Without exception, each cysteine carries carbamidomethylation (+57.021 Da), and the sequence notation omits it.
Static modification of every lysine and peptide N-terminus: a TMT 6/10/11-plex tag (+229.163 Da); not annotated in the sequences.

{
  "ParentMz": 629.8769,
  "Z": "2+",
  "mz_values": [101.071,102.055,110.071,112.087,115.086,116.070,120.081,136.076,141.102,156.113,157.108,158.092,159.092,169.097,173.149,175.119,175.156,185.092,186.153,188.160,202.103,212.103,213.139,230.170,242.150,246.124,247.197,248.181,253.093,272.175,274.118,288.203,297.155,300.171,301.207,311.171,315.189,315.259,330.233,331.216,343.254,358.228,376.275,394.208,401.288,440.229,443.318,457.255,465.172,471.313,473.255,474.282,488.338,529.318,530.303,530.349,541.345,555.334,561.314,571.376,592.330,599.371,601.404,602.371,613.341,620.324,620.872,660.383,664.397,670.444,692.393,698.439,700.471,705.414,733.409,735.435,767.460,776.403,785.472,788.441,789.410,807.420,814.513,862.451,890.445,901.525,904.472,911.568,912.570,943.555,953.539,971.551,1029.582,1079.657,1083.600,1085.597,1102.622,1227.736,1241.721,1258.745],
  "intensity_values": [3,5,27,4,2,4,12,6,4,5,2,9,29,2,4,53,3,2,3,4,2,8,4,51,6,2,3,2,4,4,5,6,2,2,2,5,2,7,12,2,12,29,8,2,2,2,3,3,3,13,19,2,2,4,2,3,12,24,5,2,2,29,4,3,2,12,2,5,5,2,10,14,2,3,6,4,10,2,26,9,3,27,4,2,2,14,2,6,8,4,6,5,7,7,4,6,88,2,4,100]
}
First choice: QIQVSWLR
P(correct): 0.99
Formula: C55[13C]4H96N15[15N]O14
Precursor mass error: -0.3 ppm
Bond coverage: 7 of 7
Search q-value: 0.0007
Protein's organism: Homo sapiens
Measured neutral mass: 1257.739 Da
What each peak is: 1258.745 -> p, 175.119 -> y1, 230.170 -> tag ion, 599.371 -> b3, 159.092 -> Imm-W, 358.228 -> b1, 785.472 -> b5, 901.525 -> y7, 698.439 -> b4, 471.313 -> b2, 330.233 -> a1, 767.460 -> b5-H2O, 788.441 -> y6, 158.092 -> y1-NH3, 953.539 -> b6-H2O, 288.203 -> y2, 561.314 -> y4, 971.551 -> b6, 660.383 -> y5, 112.087 -> Imm-R-NH3, 943.555 -> a6, 443.318 -> a2, 101.071 -> Imm-Q, 457.255 -> y3-NH3, 571.376 -> a3, 620.872 -> p-H2O++, 670.444 -> a4, 474.282 -> y3, 157.108 -> y1-H2O

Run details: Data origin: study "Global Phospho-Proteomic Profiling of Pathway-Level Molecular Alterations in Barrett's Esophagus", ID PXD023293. Sample source (organism): Homo sapiens. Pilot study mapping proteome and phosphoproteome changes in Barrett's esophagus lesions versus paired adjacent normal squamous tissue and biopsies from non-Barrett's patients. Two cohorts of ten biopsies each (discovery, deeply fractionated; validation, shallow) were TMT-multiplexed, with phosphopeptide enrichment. Sample details: material: esophageal biopsy; multiplexed: Barrett's esophagus, paired adjacent normal and non-Barrett's control biopsies. Digest: trypsin. Acquisition instrument: Q Exactive HF-X. Fragment peaks have been charge-reduced to 1+ wherever their charge could be determined.